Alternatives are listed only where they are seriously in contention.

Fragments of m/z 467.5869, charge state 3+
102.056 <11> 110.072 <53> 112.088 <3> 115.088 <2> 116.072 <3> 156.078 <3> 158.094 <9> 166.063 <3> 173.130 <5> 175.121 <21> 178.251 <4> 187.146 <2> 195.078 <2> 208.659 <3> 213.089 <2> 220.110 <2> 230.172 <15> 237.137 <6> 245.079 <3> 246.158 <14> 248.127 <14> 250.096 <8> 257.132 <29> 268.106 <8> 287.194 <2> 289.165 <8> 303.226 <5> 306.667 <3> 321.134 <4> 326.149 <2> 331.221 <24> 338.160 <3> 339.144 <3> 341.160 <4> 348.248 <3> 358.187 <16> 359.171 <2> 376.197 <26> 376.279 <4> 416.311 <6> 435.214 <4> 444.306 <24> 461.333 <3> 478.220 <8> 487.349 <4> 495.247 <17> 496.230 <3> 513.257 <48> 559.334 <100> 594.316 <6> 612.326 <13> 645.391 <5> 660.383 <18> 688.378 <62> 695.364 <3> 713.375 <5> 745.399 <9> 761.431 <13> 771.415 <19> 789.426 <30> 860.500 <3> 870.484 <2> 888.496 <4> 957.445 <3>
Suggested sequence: none found
Measured neutral mass: 1399.739 Da

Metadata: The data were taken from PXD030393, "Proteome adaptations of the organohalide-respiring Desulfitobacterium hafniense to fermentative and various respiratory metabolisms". Material from Desulfitobacterium hafniense DCB-2 was analysed. Sample conditions: strain: DCB-2; material: cells; extract: OFF-Gel peptide fraction; fraction: 05. Digestion enzyme: trypsin. Acquisition details: instrument Orbitrap Fusion Lumos, fragmentation HCD.